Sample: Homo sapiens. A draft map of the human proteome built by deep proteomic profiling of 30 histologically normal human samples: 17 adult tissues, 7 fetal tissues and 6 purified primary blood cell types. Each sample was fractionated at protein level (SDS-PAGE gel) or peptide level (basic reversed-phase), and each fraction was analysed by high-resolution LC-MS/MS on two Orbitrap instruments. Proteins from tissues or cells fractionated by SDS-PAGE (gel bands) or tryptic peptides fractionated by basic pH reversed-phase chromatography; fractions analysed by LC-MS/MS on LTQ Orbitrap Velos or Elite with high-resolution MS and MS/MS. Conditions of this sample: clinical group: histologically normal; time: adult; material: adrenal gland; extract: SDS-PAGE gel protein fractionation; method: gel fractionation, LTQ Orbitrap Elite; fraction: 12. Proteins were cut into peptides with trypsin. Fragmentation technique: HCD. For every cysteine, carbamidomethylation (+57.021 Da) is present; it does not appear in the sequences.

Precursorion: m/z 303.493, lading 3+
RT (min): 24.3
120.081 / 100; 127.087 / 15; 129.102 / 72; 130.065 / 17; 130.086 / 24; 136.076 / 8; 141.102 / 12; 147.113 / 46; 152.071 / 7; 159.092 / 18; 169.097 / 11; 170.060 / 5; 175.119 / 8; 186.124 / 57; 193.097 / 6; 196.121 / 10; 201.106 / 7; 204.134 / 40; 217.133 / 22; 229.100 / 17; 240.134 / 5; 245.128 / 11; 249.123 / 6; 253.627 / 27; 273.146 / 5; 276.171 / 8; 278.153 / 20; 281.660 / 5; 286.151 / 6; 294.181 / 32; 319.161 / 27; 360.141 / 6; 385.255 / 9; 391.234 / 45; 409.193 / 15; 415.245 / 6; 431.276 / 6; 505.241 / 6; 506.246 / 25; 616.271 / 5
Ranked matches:
1) FKQWN(+0.98)GK | near certain, 99%
Mods: deamidation on N5
Monoisotopic mass: 907.4552 Da
Source protein: Apoptosis-inducing factor 1, mitochondrial (AIFM1, O95831)
Protein positions: 193-199
Taxon: Homo sapiens
Neutral mass: 907.457 Da
Peak identities: 120.081 -> imm(F) | 129.102 -> y1-H2O | 186.124 -> y2-H2O | 147.113 -> y1 | 204.134 -> y2 | 319.161 -> y3 | 130.086 -> y1-NH3 | 159.092 -> imm(W) | 276.171 -> b2 | 505.241 -> y4 | 616.271 -> y5-NH3